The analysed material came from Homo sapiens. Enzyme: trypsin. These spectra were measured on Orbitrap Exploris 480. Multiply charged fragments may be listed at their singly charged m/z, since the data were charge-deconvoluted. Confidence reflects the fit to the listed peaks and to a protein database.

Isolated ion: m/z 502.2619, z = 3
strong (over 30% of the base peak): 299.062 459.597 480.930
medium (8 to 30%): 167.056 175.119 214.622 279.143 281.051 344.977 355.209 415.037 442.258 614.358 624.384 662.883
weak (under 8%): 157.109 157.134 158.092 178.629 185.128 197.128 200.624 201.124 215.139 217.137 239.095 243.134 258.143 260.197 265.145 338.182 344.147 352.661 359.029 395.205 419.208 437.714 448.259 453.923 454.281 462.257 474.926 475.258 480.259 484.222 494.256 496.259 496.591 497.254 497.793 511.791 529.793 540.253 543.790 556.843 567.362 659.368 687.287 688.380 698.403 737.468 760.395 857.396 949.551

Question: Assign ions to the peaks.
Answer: 175.119 is y1+ | 419.208 is y3+ | 688.380 is y6+ | 157.109 is b2++ | 214.622 is b3++ | 279.143 is b4++ | 352.661 is b5++ | 437.714 is b7++ | 494.256 is b8++ | 543.790 is b9++ | 158.092 is y1-NH3+ | 355.209 is y3-CH4SO+ | 567.362 is y5-CH4SO+ | 624.384 is y6-CH4SO+ | 737.468 is y7-CH4SO+ | 540.253 is b4-NH3+ | 687.287 is b5-NH3+ | 344.147 is b5-NH3++ | 857.396 is b7-NH3+ | 480.930 is parent-CH4SO+++ | 496.259 is parent-H2O+++ | 496.591 is parent-NH3+++

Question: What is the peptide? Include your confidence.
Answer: RRDEM(+15.99)LGLVPM(+15.99)R
Reliability: confident